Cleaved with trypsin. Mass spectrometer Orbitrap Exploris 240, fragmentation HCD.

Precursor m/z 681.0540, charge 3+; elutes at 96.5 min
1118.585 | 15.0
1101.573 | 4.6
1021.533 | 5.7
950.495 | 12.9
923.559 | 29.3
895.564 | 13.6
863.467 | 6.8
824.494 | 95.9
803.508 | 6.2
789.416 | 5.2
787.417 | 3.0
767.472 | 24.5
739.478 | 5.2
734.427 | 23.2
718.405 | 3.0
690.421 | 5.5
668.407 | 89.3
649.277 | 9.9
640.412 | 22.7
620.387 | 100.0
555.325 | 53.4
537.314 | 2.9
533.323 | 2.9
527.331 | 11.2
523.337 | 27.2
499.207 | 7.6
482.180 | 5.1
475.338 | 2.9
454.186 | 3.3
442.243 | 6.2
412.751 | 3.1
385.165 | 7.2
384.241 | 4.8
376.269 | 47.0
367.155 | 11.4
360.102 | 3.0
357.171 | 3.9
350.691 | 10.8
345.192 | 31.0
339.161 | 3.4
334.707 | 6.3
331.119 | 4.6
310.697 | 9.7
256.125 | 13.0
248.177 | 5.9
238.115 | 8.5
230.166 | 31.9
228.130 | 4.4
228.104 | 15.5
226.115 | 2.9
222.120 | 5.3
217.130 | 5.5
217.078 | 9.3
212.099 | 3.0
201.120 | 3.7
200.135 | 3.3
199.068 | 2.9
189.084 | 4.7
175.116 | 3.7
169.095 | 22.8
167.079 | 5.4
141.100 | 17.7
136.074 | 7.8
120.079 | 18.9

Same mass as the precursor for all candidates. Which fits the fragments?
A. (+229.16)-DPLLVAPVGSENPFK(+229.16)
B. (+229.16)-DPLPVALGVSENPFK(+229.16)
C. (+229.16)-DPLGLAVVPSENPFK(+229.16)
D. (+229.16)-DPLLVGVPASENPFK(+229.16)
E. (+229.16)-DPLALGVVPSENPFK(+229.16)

Chosen: D ((+229.16)-DPLLVGVPASENPFK(+229.16)). Ion types: b and y; matched: 11 for A, 9 for B, 9 for C, 15 for D and 9 for E.

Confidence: confident, 99%
Labelled peaks: y3 620.39, b6 824.49, b4 668.41, b3 555.33, y1 376.27, tag ion 230.17, b1 345.19, b7 923.56, y2 523.34, b5 767.47, y4 734.43, int. PA 169.10, a4 640.41, F immonium 120.08, int. PA-CO 141.10, y8 1118.59, a7 895.56, int. PAS 256.13, y6 950.50, a3 527.33, y3(2+) 310.70, int. SE 217.08, int. PAS-H2O 238.12, int. PASEN 499.21, int. PASE 385.17, y5 863.47, b2 442.24, y7 1021.53, a5 739.48, int. SE-CO 189.08, int. SEN 331.12, int. NP 212.10, b3-H2O 537.31, int. SE-H2O 199.07